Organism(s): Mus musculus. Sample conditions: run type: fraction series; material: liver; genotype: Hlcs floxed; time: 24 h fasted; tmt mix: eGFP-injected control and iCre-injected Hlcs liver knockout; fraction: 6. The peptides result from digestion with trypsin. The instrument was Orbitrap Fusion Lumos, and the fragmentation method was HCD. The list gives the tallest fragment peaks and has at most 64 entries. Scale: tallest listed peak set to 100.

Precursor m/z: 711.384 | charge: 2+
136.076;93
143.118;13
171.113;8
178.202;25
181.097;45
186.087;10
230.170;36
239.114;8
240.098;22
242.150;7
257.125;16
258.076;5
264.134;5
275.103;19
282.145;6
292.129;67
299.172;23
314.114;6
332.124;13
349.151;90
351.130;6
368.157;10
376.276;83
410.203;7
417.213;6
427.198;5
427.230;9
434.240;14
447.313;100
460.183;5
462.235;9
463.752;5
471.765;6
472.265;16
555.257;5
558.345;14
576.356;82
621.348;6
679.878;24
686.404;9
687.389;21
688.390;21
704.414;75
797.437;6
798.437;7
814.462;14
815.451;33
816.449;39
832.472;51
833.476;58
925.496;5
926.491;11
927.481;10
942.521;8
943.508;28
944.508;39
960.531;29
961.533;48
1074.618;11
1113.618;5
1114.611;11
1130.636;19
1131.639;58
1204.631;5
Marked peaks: y1 at 376.276, y2 at 447.313, y3 at 576.356, y4 at 704.414, y5 at 832.472, y6 at 960.531, y8 at 1130.636, b2 at 292.129, b3 at 349.151, b4 at 462.235, y3-18 at 558.345, y4-18 at 686.404, y4-17 at 687.389, y5-18 at 814.462, y5-17 at 815.451, y6-18 at 942.521, y6-17 at 943.508, y6-18^2 at 471.765, y8-17 at 1113.618, b2-17 at 275.103, b3-17 at 332.124, a2 at 264.134, a4 at 434.240, internal GL-28 at 143.118, internal GL at 171.113, internal QG at 186.087, internal LQ at 242.150, internal QQ at 257.125, internal QGL at 299.172, internal QGLQ at 427.230, imm(Y) at 136.076, cleaved tag at 230.170
Proposed peptides:
1. YQGLQQQEAK[+229.1629] 0.99
Modified residues: a TMT 6/10/11-plex tag on K10 | Chemical formula: C59[13C]4H101N16[15N]O20 | Calculated mass: 1420.7513 Da | Intensity explained: 65% | From protein: Early endosome antigen 1 (Eea1, Q8BL66) | Residues: 116-125 | Order not shown by the fragments: Y1-Q2